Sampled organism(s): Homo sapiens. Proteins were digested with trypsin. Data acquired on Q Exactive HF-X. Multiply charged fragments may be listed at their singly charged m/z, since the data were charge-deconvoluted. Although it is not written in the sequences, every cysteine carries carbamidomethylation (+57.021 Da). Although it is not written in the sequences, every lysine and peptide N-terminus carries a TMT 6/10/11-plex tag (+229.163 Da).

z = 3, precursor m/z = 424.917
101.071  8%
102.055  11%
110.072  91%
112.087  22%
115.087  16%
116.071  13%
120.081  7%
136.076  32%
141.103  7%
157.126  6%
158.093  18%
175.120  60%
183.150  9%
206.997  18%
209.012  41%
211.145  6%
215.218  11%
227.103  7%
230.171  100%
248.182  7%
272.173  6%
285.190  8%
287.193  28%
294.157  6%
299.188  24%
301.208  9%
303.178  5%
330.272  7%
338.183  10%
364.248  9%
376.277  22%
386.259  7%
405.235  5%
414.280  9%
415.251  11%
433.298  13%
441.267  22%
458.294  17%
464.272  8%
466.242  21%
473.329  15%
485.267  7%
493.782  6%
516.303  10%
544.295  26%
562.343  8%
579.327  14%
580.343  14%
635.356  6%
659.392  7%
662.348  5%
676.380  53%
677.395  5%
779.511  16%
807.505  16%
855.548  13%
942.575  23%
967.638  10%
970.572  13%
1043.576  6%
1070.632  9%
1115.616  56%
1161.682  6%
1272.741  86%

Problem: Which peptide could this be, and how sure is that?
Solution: GPGRPLYQR
Match confidence: 99%

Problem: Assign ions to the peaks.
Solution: 230.171 [cleaved tag] | 1272.741 [parent] | 175.120 [y1] | 676.380 [y5] | 136.076 [imm(Y)] | 287.193 [b1] | 299.188 [b4++] | 942.575 [a7] | 441.267 [b3] | 112.087 [imm(R-NH3)] | 466.242 [y3] | 158.093 [y1-NH3] | 807.505 [b6] | 779.511 [a6] | 580.343 [b4-NH3] | 579.327 [y4] | 970.572 [b7] | 101.071 [imm(Q)] | 485.267 [y8-NH3++] | 493.782 [y8++] | 303.178 [y2] | 677.395 [b5-NH3]

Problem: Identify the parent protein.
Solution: Probable helicase with zinc finger domain (HELZ, P42694), residues 1752 to 1760.

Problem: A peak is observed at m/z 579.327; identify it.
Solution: It is y4 at m/z 579.327: the last 4 residues (LYQR), charge 1+.

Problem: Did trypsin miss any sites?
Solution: Count: 0.

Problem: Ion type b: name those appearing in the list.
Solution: b1, b3, b4, b6 and b7.